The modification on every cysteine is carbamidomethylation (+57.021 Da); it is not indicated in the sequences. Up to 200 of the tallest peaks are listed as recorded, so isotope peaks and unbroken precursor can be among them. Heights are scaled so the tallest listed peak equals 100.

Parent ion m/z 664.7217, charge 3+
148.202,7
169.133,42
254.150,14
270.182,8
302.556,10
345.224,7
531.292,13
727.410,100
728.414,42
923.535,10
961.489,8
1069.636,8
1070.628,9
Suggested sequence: GTLLKDIISAGPVPVADAVR (confidence 60%)
Assignments: 254.15: b3-H2O; 345.22: y3; 531.29: y5; 727.41: y7; 728.41: y7 13C; 923.54: y9; 1069.64: b11

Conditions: Sample source (organism): Microbacterium sp. Sample conditions: strain: Viu2A. enzyme=trypsin. Which instrument? Q Exactive HF.